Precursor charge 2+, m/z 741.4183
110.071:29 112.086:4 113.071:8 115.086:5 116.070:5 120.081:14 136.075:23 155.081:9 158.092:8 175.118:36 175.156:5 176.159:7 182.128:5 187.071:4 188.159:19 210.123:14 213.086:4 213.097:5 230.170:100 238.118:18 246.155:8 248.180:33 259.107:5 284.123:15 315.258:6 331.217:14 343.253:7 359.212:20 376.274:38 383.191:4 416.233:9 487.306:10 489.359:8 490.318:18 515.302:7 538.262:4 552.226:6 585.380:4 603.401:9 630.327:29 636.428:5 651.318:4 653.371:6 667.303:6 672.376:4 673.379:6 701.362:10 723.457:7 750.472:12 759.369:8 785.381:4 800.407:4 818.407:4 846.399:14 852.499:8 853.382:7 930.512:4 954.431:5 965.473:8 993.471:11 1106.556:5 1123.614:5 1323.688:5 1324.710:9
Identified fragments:
ion	m/z
y1 +K[+229.1629]	376.274
y2 +I	489.359
y3 +F	636.428
y4 +S	723.457
y5 +E	852.499
y8 +GVD	1123.614
b1 +[+229.1629]-E	359.212
b2 +G	416.233
b3 +V	515.302
b4 +D	630.327
b5 +E	759.369
b6 +S	846.399
b7 +F	993.471
b8 +I	1106.556
a1	331.217
a3	487.306
a6	818.407
a7	965.473
imm(F)	120.081
tag ion	230.170
Possible peptides:
1) [+229.1629]-EGVDESFIK[+229.1629] | secure
Modified residues: a TMT 6/10/11-plex tag on the N-terminus and a TMT 6/10/11-plex tag on K9; Molecular formula: C61[13C]8H110N12[15N]2O21; Calculated mass: 1480.8179 Da; Precursor error: +2.8 ppm; Explained intensity: 44%; Backbone bonds with an ion: 8 of 8; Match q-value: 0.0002; Observed mass: 1480.822 Da; Stretches of unproven order: none

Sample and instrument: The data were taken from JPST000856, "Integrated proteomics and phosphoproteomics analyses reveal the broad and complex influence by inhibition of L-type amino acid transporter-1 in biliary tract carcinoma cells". Source organism: Homo sapiens. Sample details: strain: KKU-213; material: biliary tract cancer cells; extract: whole proteome. Digested with trypsin. Which instrument? Q Exactive.